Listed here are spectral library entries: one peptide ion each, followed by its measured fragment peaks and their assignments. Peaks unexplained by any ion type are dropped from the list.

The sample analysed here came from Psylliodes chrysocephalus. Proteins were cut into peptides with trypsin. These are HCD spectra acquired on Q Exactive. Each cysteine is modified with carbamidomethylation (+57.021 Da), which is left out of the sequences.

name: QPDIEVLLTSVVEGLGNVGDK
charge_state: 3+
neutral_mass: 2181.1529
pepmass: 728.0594
mass: [197.128, 199.181, 201.124, 215.140, 227.175, 229.118, 286.139, 319.161, 418.229, 437.202, 532.269, 566.246, 589.296, 664.328, 665.313, 667.365, 682.336, 702.379, 759.400, 777.410, 778.393, 795.425, 870.429, 888.440, 891.489, 908.503, 987.509, 991.542, 1078.574, 1079.560, 1086.572, 1173.603, 1177.631]
abundance: [43, 68, 202, 47, 47, 160, 60, 272, 178, 65, 207, 201, 712, 47, 213, 48, 120, 234, 1000, 129, 194, 421, 190, 720, 52, 180, 625, 59, 147, 51, 60, 111, 61]
annotation: ["int. LT-H2O", "int. LL-CO", "int. DI-CO", "int. LT", "int. LL", "int. DI", "int. VEG", "y3", "y4", "b4-NH3", "y5", "b5-NH3", "y6", "b6-H2O", "b6-NH3", "int. PDIEVL", "b6", "y7", "y8", "b7-H2O", "b7-NH3", "b7", "y9-H2O", "y9", "b8-NH3", "b8", "y10", "b9-H2O", "b10-H2O", "b10-NH3", "y11", "y12", "b11-H2O"]
Estimated confidence: near certain